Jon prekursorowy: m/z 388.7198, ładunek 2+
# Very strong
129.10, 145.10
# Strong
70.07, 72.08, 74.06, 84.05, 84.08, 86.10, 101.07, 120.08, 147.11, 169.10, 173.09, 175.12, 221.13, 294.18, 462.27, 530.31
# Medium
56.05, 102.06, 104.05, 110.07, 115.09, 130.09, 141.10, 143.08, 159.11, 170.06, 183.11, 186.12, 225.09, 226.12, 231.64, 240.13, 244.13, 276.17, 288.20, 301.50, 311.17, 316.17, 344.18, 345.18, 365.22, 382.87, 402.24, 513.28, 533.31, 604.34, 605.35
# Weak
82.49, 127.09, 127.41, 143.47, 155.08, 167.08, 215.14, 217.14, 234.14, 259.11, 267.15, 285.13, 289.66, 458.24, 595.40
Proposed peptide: TAAAPAFK (0.99)
Formula: C36H57N9O10
Precursor error: +2.8 ppm
Share of listed intensity explained: 61%
Cleavages seen: 6 of 7
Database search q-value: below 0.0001
Taxon: Streptomyces peucetius
Fragment assignments: 147.11 y1; 294.18 y2; 365.22 y3; 462.27 y4; 231.64 y4 2+; 533.31 y5; 604.34 y6; 173.09 b2; 244.13 b3; 129.10 y1-H2O; 130.09 y1-NH3; 276.17 y2-H2O; 155.08 b2-H2O; 226.12 b3-H2O; 74.06 a1; 145.10 a2; 115.09 internal AA-CO; 141.10 internal AP-CO; 143.08 internal AA; 169.10 internal AP; 240.13 internal AAP; 311.17 internal AAAP; 316.17 internal PAF; 70.07 Imm-P; 84.08 Imm-K-NH3; 120.08 Imm-F

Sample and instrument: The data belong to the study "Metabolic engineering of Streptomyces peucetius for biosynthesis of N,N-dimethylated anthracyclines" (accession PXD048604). The sample analysed here came from Streptomyces peucetius subsp. caesius. Enzyme: trypsin. Tandem mass spectra were obtained on Q Exactive HF by means of HCD fragmentation.